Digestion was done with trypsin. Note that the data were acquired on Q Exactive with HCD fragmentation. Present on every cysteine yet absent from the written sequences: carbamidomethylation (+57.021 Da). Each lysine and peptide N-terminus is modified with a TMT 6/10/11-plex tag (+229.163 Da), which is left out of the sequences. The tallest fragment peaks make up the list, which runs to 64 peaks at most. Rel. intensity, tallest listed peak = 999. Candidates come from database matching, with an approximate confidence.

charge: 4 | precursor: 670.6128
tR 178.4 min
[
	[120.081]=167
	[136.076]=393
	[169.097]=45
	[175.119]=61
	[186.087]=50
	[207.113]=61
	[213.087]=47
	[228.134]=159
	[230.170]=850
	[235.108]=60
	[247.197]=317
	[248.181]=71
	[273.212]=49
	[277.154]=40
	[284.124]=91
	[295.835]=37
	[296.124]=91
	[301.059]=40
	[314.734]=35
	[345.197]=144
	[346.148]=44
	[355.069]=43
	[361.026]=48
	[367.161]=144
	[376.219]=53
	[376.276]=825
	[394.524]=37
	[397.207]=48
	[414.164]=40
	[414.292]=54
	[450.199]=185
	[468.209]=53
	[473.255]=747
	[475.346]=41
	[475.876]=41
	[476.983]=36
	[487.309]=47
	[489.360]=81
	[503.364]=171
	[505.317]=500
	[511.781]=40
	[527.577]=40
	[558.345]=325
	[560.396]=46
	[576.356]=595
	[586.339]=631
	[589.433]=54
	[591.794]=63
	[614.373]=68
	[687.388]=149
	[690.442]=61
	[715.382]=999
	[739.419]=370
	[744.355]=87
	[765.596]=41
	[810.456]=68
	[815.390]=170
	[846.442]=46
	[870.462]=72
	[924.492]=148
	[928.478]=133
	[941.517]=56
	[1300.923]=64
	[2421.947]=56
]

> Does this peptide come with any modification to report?
No.

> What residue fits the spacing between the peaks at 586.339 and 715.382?
A residue mass of 129.043, that of glutamate (E), matches the observed gap of 129.043.

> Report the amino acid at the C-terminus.
Lysine (K)

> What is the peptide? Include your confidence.
DAGIEPGPDTYLALLNAYAEK - 0.99

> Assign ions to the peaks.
{"Imm-Y": 136.076, "internal NA": 186.087, "internal AY-CO": 207.113, "internal PD": 213.087, "internal LN": 228.134, "tag ion": 230.170, "internal AY": 235.108, "internal YL": 277.154, "internal EPG": 284.124, "b1": 345.197, "internal PGPD": 367.161, "y1": 376.276, "internal GIEP": 397.207, "internal PGPDT": 468.209, "b3": 473.255, "y2-H2O": 487.309, "y2": 505.317, "y3-H2O": 558.345, "y3": 576.356, "b4": 586.339, "a5": 687.388, "b5": 715.382, "y4": 739.419, "y5": 810.456, "y6": 924.492}

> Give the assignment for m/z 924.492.
m/z 924.492 is assigned as y6, that is, the last 6 residues (NAYAEK), charge 1+.

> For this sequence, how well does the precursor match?
A theoretical m/z of 670.6125 puts the error at +0.4 ppm.

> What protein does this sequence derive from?
Leucine-rich PPR motif-containing protein, mitochondrial (LRPPRC, P42704), residues 260 to 280.

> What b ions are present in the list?
b1, b3, b4 and b5.